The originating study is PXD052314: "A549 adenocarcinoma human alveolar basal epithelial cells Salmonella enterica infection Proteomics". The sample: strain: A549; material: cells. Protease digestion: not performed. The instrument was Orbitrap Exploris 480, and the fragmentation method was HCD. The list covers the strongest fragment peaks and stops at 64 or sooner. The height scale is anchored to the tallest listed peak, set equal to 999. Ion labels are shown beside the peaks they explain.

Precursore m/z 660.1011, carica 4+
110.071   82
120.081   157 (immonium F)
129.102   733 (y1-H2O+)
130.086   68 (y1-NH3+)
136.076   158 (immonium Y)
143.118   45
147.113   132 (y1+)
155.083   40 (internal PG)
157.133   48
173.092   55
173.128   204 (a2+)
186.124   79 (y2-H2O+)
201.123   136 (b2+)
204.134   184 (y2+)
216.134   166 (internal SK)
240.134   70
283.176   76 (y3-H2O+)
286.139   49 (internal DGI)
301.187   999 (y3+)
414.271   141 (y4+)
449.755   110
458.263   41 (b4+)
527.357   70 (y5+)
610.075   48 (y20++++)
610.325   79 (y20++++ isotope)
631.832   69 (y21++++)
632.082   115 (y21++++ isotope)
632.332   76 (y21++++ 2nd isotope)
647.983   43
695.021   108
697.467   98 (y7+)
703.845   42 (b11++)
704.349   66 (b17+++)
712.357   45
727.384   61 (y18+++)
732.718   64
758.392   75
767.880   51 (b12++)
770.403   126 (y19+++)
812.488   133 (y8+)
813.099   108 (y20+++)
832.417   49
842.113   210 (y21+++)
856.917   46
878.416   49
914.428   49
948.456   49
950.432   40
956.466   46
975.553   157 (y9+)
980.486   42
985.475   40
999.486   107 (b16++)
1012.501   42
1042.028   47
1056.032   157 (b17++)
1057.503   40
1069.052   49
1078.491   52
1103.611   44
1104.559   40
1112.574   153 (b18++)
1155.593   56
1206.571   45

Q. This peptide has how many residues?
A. Residue count: 22.

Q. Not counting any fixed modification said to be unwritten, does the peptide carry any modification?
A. Negative.

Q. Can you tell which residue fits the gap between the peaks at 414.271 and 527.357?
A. Between the peaks lies a gap of 113.086, matching leucine or isoleucine (L/I), for which the residue mass is 113.084.

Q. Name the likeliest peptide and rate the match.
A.
#1 ISKEEAMRWFQQKYDGIILPGK (0.99)